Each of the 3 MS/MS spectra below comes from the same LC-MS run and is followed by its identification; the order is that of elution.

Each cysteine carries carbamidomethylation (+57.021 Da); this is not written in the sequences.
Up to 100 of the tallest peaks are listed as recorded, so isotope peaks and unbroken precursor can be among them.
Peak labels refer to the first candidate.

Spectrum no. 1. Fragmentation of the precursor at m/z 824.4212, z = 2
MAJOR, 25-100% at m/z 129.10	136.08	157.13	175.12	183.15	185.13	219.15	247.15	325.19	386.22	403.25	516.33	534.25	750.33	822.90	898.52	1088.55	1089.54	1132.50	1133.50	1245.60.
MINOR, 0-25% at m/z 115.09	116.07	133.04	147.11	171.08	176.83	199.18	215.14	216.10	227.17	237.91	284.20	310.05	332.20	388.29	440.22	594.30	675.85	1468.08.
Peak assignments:
| m/z | ion |
|---|---|
| 133.04 | imm(C(cam)) |
| 175.12 | y1+ |
| 219.15 | a2+ |
| 247.15 | b2+ |
| 386.22 | b3-NH3+ |
| 403.25 | b3+ |
| 516.33 | b4+ |
| 534.25 | y4+ |
| 750.33 | y6+ |
| 898.52 | b8+ |
| 1132.50 | y10+ |
| 1133.50 | y10+ 13C |
| 1245.60 | y11+ |
Interpretation: FVRLPVADSEACQR (prob. 0.90)
Mass error: +4.8 ppm
Share of listed intensity explained: 50%
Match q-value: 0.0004
Taxon: Mus musculus

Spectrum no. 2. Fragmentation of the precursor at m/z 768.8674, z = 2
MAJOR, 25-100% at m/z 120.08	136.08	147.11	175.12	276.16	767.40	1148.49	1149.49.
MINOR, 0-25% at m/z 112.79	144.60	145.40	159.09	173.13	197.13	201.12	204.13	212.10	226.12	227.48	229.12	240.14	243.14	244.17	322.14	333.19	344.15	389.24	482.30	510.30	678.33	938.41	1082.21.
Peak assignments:
| m/z | ion |
|---|---|
| 147.11 | y1+ |
| 201.12 | a2+ |
| 229.12 | b2+ |
| 276.16 | y2+ |
| 344.15 | b3+ |
| 389.24 | y3+ |
| 1148.49 | b10+ |
| 1149.49 | b10+ 13C |
Interpretation: IDDMSSRIDDLEK (prob. 0.90)
Mass error: +4.2 ppm
Share of listed intensity explained: 33%
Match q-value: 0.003
Taxon: Mus musculus

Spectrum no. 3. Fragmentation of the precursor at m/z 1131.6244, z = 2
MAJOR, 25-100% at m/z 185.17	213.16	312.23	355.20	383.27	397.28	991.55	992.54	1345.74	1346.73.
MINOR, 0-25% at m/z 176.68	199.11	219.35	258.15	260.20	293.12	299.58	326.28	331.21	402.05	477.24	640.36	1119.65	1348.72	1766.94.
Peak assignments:
| m/z | ion |
|---|---|
| 185.17 | a2+ |
| 199.11 | int(PT) |
| 213.16 | b2+ |
| 258.15 | int(EK) |
| 260.20 | y2+ |
| 293.12 | int(YE) |
| 312.23 | b3+ |
| 355.20 | int(PEK) |
| 383.27 | b4+ |
| 397.28 | int(LVAL) |
| 477.24 | int(ALYE) |
| 991.55 | y9+ |
| 992.54 | y9+ 13C |
| 1119.65 | y10+ |
| 1345.74 | y12+ |
Interpretation: VLVALYEEPEKPTSALDFLK (prob. 0.90)
Mass error: +6.5 ppm
Share of listed intensity explained: 75%
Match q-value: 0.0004
Taxon: Mus musculus

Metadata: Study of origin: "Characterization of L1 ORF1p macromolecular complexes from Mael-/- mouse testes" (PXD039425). Species sampled: Mus musculus. The sample: strain: C57BL/6; material: testis extract; genotype: Mael knockout; time: 3 months of age; treatment: anti-ORF1p immunoprecipitation; rnase treatment: none. Digestion was done with trypsin. Spectra were acquired by HCD fragmentation; the instrument was Q Exactive.